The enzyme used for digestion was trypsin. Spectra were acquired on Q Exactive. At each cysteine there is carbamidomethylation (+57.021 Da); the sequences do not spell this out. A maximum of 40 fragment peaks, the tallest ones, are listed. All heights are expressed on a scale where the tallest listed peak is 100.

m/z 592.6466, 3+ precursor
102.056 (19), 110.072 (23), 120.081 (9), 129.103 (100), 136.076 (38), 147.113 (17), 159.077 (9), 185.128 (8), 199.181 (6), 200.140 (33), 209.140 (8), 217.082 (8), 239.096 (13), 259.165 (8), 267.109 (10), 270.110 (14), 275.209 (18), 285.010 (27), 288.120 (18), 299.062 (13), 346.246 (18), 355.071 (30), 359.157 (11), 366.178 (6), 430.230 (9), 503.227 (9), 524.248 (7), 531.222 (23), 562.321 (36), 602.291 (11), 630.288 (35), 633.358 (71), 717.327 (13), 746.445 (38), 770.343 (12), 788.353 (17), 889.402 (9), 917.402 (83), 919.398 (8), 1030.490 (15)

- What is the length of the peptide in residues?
  It contains 16 residues.

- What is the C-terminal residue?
  Residue: lysine (K).

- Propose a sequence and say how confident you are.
  YTEHVSAEILASEAKK (prob. 99%)

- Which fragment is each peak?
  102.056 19 imm(E)
110.072 23 imm(H)
120.081 9 ?
129.103 100 y1-H2O
136.076 38 imm(Y)
147.113 17 y1
159.077 9 SA internal
185.128 8 LA internal
199.181 6 ?
200.140 33 AK internal
209.140 8 ?
217.082 8 SE internal
239.096 13 ?
259.165 8 ?
267.109 10 EH internal
270.110 14 SAE-H2O internal
275.209 18 y2
285.010 27 ?
288.120 18 SAE internal
299.062 13 ?
346.246 18 y3
355.071 30 ?
359.157 11 ASEA internal
366.178 6 EHV internal
430.230 9 ?
503.227 9 a4
524.248 7 ?
531.222 23 b4
562.321 36 y5
602.291 11 a5
630.288 35 b5
633.358 71 y6
717.327 13 b6
746.445 38 y7
770.343 12 b7-H2O
788.353 17 b7
889.402 9 a8
917.402 83 b8
919.398 8 ?
1030.490 15 b9

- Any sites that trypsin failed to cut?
  The sequence shows 1: after K15.

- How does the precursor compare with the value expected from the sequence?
  The calculated value is m/z 592.6440, and the resulting error is +4.4 ppm.

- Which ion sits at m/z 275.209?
  Ion: y2. m/z: 275.209. Corresponds to the last 2 residues (KK), charge 1+.